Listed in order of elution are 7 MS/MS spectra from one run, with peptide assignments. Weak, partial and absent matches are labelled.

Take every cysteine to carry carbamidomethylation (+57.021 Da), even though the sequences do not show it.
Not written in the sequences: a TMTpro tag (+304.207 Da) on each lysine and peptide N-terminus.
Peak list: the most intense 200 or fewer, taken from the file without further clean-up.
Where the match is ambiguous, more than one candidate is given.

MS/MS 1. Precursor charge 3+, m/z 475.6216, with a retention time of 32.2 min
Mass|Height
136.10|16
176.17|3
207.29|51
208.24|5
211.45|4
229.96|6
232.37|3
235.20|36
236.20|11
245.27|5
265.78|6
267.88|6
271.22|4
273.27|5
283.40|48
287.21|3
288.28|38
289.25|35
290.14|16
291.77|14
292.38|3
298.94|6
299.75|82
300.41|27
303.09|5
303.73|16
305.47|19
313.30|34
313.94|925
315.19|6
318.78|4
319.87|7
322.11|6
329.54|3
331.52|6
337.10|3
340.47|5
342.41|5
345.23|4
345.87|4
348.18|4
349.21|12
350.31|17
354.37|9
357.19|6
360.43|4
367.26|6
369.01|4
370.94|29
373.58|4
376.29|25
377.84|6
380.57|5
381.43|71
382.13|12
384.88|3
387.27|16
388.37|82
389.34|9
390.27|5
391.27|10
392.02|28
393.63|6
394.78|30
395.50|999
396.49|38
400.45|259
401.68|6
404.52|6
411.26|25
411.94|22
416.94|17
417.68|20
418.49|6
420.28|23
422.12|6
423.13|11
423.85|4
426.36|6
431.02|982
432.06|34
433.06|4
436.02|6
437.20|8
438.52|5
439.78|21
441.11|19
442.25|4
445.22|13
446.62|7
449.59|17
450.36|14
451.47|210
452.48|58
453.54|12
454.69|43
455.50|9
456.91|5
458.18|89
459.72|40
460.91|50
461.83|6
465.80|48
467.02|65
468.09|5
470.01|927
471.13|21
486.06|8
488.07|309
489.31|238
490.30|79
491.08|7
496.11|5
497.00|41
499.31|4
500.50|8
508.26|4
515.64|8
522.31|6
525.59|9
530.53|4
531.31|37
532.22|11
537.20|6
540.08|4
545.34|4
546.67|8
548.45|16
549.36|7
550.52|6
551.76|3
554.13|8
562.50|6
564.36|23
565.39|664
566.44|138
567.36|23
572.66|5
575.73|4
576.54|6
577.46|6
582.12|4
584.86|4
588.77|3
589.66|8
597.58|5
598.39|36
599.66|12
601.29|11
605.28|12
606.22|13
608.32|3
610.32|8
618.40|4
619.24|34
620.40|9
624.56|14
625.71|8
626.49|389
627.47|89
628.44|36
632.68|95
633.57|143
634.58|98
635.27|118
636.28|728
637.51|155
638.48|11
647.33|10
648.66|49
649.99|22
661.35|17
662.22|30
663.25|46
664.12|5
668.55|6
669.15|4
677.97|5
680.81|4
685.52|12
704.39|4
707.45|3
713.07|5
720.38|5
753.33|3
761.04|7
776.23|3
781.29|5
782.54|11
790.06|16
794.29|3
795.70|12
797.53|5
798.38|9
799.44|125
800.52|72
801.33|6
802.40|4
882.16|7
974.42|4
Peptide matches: {"ALHYANK": 0.99}
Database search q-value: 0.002; Organism: Homo sapiens; Order taken from the database: L2-H3
Peak identities: 313.94 b3^2 | 376.29 b1 | 395.50 b4^2 | 400.45 y4^2 | 431.02 b5^2 | 451.47 y1 | 452.48 y1 isotope | 470.01 precursor-H2O^3 | 488.07 b6^2 | 565.39 y2 | 566.44 y2 isotope | 598.39 a3 | 626.49 b3 | 627.47 b3 isotope | 636.28 y3 | 799.44 y4 | 800.52 y4 isotope

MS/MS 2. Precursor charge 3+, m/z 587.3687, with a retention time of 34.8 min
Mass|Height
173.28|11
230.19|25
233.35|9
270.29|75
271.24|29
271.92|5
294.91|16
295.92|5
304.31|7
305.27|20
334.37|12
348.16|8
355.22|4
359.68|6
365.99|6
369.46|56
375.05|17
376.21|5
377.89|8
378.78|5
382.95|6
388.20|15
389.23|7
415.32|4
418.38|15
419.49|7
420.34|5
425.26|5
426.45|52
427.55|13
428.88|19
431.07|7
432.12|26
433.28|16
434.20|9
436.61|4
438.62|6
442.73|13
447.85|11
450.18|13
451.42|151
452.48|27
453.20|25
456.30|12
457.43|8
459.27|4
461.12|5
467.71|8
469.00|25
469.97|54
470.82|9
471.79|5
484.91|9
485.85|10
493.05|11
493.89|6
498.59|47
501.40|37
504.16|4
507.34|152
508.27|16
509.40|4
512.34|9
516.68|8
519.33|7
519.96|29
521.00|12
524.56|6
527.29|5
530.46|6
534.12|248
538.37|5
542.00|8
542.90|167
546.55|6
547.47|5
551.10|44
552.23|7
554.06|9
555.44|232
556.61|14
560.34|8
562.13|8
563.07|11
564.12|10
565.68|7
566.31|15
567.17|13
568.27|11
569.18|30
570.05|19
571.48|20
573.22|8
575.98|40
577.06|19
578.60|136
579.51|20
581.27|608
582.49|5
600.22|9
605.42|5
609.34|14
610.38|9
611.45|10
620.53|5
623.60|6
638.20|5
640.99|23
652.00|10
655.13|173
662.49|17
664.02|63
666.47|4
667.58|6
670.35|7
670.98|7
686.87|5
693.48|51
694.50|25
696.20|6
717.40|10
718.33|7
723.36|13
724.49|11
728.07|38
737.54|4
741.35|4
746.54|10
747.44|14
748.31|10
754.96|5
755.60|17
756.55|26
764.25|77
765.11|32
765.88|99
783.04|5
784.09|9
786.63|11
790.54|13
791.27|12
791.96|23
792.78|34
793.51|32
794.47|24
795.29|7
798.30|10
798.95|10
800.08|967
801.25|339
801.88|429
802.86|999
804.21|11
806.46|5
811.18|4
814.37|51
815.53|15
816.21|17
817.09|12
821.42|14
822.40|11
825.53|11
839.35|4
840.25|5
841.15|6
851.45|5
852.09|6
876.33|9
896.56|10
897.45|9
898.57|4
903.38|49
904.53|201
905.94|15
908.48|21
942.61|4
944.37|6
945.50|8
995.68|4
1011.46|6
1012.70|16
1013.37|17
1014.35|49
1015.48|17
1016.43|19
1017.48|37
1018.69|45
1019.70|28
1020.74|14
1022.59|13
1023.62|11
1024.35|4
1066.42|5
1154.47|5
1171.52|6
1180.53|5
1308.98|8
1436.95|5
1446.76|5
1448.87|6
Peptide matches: {"KNSGALEK picked at isotope +1": 0.98}
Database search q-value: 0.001; Organism: Homo sapiens; Order taken from the database: L6-E7
Peak identities: 369.46 b1^2 | 426.45 b2^2 | 451.42 y1 | 452.48 y1 isotope | 469.97 b3^2 | 498.59 b4^2 | 534.12 b5^2 | 581.27 precursor-H2O^3 | 655.13 b7^2 | 693.48 y3 | 694.50 y3 isotope | 908.48 y6

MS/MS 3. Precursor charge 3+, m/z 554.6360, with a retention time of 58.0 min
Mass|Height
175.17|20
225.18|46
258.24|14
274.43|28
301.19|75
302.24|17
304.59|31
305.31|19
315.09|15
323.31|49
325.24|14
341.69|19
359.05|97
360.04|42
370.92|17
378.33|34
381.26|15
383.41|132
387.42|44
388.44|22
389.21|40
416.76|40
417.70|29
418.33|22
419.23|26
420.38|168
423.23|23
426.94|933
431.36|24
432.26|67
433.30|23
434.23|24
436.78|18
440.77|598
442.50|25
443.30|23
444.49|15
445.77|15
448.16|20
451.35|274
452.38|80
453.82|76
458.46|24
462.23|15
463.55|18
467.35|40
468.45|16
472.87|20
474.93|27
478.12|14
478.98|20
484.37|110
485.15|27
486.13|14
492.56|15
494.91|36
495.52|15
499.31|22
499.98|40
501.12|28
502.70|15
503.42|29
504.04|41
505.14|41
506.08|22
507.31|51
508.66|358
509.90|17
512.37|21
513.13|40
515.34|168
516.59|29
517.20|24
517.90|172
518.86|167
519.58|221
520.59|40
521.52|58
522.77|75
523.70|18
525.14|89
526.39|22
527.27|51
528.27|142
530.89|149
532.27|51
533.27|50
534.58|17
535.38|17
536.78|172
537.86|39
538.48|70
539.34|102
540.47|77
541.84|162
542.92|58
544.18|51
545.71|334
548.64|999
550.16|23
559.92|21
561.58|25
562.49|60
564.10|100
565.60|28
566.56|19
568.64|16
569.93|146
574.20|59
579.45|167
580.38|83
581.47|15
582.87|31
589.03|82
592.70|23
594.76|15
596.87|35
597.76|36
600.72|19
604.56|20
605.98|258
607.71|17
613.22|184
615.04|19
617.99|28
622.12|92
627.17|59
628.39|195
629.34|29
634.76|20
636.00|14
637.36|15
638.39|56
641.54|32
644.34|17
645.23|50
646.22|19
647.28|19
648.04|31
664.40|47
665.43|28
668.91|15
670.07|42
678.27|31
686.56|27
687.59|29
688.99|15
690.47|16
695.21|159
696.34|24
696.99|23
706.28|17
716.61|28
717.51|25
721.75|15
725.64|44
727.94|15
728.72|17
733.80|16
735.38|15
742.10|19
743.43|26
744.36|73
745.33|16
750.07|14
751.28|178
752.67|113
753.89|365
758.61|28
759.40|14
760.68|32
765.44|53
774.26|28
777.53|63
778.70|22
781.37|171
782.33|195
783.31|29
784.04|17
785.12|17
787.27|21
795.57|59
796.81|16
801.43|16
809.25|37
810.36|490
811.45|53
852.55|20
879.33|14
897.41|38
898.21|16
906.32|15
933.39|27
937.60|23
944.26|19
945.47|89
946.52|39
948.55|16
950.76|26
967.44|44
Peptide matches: {"DQFN(deam)SHIQLVR": 0.99}
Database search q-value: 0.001; Organism: Homo sapiens; Order taken from the database: Q2-F3, Q8-R11
Peak identities: 383.41 y6^2 | 420.38 b1 | 426.94 y7^2 | 484.37 y8^2 | 508.66 b6-H2O^2 | 515.34 y4 | 517.90 b6^2 | 548.64 precursor-H2O^3 | 622.12 y10^2 | 628.39 y5 | 629.34 y5 isotope | 695.21 b3 or b9^2 | 765.44 y6 | 810.36 b4 | 811.45 b4 isotope | 897.41 b5 | 967.44 y8

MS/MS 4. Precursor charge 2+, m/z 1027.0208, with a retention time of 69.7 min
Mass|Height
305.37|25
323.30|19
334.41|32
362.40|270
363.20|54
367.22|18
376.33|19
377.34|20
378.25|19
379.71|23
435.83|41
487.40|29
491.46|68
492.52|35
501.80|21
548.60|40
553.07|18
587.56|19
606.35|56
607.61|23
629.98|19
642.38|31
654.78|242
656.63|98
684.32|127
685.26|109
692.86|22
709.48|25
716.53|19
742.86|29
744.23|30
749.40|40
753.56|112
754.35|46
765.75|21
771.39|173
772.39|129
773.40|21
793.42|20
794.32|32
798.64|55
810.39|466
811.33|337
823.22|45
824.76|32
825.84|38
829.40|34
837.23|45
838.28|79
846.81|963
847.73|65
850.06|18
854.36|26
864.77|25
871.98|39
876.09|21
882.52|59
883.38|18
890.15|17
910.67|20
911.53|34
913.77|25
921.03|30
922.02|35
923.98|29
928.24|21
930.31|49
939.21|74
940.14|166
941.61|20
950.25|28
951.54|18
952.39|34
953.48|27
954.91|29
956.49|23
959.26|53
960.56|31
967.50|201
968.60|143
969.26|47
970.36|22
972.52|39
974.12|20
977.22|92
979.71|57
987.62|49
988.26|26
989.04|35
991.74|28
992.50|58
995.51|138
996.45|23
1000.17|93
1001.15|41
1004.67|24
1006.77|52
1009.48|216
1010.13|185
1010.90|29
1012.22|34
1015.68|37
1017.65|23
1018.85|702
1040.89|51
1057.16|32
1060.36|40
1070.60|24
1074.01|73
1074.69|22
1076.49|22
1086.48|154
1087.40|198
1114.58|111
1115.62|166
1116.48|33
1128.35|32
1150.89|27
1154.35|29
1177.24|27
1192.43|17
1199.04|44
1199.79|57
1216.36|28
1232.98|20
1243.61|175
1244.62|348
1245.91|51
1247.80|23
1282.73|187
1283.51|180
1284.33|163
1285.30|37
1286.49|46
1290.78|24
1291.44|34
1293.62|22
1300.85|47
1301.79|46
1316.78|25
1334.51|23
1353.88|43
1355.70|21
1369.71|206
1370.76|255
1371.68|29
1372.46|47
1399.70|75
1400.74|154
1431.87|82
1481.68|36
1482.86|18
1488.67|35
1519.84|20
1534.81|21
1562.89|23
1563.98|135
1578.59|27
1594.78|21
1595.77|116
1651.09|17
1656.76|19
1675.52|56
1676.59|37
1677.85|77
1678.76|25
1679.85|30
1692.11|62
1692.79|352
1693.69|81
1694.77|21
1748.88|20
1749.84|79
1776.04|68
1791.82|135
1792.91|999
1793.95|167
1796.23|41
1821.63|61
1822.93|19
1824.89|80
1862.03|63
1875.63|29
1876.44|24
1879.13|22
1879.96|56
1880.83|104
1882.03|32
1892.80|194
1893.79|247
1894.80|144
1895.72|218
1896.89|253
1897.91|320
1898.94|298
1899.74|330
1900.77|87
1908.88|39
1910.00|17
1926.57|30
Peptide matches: {"GPPQSPVFEGVYN(deam)NSR": 0.80, "GPPQSPVFEGVYNN(deam)SR": 0.05}
Positional isomers that this scan does not fully resolve.
Organism: Homo sapiens
Peak identities (best match): 362.40 b1 | 363.20 b1 isotope | 376.33 y3 | 656.63 a4 | 684.32 b4 | 753.56 y6 or b5-H2O | 771.39 b5 | 793.42 y7-NH3 | 810.39 y7 | 846.81 y15^2 | 967.50 b7 | 968.60 b7 isotope | 1086.48 y9 | 1114.58 b8 | 1243.61 b9 | 1282.73 y11 or b10-H2O | 1300.85 b10 | 1301.79 b10 isotope | 1369.71 y12 | 1399.70 b11 | 1562.89 b12 | 1594.78 y14 | 1677.85 b13 | 1678.76 b13 isotope | 1791.82 b14 | 1862.03 b15-NH3 | 1879.13 b15

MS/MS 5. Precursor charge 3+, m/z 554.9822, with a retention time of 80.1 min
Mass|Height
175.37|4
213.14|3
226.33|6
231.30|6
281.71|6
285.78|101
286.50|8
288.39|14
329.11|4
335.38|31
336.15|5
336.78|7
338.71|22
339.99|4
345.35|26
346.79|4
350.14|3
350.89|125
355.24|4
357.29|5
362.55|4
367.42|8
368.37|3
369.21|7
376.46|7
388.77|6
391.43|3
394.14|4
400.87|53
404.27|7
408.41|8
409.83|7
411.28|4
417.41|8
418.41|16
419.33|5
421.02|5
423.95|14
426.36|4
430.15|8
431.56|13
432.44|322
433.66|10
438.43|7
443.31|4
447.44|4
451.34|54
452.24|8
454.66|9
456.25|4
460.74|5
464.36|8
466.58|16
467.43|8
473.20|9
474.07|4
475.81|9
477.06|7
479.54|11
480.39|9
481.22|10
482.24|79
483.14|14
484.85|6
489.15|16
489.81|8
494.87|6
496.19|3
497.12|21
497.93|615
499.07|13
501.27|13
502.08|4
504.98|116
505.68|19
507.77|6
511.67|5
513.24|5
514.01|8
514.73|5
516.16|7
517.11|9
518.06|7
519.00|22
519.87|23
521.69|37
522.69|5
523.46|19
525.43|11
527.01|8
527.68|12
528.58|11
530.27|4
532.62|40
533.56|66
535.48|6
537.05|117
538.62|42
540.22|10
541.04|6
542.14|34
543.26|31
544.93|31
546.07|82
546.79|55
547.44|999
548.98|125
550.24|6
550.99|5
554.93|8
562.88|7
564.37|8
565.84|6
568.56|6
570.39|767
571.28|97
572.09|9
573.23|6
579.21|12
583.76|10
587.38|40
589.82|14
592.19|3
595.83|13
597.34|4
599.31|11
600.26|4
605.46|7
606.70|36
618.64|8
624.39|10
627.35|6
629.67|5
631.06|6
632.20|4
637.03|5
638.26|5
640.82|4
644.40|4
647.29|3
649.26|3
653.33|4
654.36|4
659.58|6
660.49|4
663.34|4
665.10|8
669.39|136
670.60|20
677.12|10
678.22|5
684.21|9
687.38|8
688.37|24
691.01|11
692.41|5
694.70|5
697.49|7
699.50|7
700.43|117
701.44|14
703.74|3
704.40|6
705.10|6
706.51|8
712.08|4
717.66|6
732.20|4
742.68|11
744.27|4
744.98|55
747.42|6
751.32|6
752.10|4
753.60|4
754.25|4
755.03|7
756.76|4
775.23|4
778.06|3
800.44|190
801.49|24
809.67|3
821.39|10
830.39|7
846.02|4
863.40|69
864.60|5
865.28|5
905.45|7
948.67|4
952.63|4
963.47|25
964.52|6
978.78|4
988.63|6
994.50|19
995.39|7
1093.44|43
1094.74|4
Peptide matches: {"APNLYMVPQGIR": 0.99}
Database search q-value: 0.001; Organism: Homo sapiens; Order taken from the database: A1-N3, P8-Q9
Peak identities: 285.78 y5^2 | 335.38 y6^2 | 345.35 y3 | 350.89 b4^2 | 400.87 y7^2 | 432.44 b5^2 | 482.24 y8^2 | 497.93 b6^2 | 547.44 b7^2 | 548.98 precursor-H2O^3 | 570.39 y5 | 571.28 y5 isotope | 587.38 b3 | 669.39 y6 | 688.37 b10^2 | 700.43 b4 | 701.44 b4 isotope | 744.98 b11^2 | 800.44 y7 | 801.49 y7 isotope | 863.40 b5 | 963.47 y8 | 964.52 y8 isotope

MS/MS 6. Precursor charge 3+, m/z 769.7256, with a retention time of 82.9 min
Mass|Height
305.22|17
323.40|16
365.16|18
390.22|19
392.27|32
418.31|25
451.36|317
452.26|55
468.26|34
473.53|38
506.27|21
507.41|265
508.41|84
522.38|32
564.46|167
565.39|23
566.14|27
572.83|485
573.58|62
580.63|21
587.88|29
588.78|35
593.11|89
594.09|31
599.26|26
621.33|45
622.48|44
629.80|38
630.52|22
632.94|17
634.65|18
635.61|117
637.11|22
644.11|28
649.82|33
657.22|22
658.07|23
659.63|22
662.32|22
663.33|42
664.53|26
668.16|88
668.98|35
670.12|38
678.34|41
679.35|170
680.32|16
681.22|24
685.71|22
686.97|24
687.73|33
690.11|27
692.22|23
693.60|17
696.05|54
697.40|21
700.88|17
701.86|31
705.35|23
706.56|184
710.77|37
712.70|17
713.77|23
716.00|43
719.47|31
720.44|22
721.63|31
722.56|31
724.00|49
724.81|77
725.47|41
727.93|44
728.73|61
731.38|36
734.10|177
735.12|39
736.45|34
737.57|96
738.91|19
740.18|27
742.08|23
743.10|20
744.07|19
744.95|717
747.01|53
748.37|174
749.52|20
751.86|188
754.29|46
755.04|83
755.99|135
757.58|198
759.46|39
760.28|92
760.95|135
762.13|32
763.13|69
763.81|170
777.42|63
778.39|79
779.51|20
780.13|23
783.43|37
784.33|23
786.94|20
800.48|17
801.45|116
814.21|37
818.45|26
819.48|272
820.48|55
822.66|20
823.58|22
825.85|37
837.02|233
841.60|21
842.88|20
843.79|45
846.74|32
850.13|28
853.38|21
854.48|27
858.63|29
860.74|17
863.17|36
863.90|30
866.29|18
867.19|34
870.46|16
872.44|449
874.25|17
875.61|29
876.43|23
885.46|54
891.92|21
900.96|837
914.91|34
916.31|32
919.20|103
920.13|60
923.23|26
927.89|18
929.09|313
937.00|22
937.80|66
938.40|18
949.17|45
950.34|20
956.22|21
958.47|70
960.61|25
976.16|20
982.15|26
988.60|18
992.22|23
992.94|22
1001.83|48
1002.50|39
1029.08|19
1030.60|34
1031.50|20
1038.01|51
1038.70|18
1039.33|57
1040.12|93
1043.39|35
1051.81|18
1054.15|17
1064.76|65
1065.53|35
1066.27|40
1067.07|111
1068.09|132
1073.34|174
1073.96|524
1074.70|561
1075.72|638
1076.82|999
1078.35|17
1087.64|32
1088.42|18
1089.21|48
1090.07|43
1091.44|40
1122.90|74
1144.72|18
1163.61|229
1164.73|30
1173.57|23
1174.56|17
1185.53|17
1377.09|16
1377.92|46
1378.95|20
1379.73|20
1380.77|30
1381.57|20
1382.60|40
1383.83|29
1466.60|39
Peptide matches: {"SDGGYTYDTSDLAAIK with a sodium ion in place of a proton (+21.982 Da) (unlocalised)": 0.90}
Organism: Homo sapiens
Peak identities: 392.27 b1 | 451.36 y1 | 452.26 y1 isotope | 507.41 b2 | 508.41 b2 isotope | 564.46 y2 | 565.39 y2 isotope | 572.83 y8^2 | 635.61 y3 | 706.56 y4 | 744.95 b11^2 | 763.81 precursor-H2O^3 | 801.45 b12^2 | 837.02 b13^2 | 872.44 b14^2 or y13^2 | 885.46 b6 | 900.96 y14^2 | 929.09 b15^2 | 1030.60 b7-H2O | 1031.50 b7-H2O isotope | 1144.72 y8 | 1163.61 b8 | 1164.73 b8 isotope

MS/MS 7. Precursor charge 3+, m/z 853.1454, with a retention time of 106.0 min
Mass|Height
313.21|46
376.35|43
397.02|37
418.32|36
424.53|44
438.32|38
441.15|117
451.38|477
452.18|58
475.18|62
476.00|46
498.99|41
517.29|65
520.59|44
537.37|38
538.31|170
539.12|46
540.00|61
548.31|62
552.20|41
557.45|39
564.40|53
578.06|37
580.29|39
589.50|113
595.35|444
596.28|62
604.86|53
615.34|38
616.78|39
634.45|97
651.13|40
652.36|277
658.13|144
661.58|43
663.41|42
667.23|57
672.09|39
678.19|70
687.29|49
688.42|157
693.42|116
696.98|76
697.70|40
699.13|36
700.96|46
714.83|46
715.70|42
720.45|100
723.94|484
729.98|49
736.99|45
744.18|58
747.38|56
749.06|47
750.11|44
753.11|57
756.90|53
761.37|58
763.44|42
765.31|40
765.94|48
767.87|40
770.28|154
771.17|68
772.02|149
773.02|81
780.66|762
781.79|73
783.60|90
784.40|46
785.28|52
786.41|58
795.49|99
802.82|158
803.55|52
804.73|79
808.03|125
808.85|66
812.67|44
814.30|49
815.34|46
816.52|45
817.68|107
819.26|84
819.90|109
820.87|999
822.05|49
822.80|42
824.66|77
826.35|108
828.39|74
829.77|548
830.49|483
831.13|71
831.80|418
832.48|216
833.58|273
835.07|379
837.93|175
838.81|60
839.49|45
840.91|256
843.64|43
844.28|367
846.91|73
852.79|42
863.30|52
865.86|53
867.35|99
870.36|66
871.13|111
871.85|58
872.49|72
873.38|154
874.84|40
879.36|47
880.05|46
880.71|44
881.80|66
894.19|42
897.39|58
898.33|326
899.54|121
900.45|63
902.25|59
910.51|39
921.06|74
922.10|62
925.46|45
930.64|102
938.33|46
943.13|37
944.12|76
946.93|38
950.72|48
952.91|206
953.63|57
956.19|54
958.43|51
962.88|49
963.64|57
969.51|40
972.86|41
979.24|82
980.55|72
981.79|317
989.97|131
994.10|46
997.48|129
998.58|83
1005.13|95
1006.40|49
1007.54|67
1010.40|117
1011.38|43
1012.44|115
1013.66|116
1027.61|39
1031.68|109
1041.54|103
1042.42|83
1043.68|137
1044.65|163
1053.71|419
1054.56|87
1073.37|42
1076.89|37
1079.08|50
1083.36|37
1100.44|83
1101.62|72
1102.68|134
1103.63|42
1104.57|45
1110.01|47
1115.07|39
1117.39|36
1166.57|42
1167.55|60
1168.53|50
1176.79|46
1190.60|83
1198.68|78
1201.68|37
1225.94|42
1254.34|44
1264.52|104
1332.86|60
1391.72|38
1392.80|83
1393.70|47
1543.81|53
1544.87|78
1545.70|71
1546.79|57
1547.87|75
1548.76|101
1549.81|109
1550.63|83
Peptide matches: {"IVNVTSLATEGGLVDMGGSK picked at isotope +1": 0.99}
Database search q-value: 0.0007; Organism: Homo sapiens; Order taken from the database: N3-S6, T9-G11, D15-M16
Peak identities: 418.32 b1 | 451.38 y1 | 452.18 y1 isotope | 517.29 b2 | 538.31 y2 | 539.12 y2 isotope | 595.35 y3 | 596.28 y3 isotope | 634.45 y4-H2O | 652.36 y4 | 723.94 b12^2 | 780.66 b13^2 | 819.90 y14^2 | 820.87 b14-H2O^2 | 829.77 b14^2 | 898.33 y6 | 952.91 b16^2 | 981.79 b17^2 | 997.48 y7 | 998.58 y7 isotope | 1013.66 b7-H2O | 1031.68 b7 | 1044.65 b19-H2O^2 | 1053.71 b19^2 | 1102.68 b8 | 1103.63 b8 isotope | 1167.55 y9 | 1168.53 y9 isotope

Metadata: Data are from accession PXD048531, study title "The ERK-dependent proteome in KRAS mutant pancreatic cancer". The sample originates from Homo sapiens. The study maps ERK-dependent protein and phosphosite changes in KRAS mutant pancreatic cancer cell lines treated with the selective ERK1/2 inhibitor SCH772984 or DMSO for 1 and 24 h. Each cell line forms one TMTpro 16-plex set (quadruplicates per condition and time), fractionated by high-pH reversed phase and analysed for global proteome and Fe-NTA/TiO2-enriched phosphoproteome. Recorded for this sample: material: cultured cells; health: pancreatic ductal adenocarcinoma (KRAS mutant); extract: total peptides (global proteome); multiplexed conditions: SCH772984 1 uM vs vehicle (DMSO), 1 h and 24 h; fraction: 16. Proteolysis was carried out with trypsin. Mass spectrometer Orbitrap Fusion Lumos, fragmentation CID. Low-resolution MS/MS; allow 0.5 m/z on fragment masses.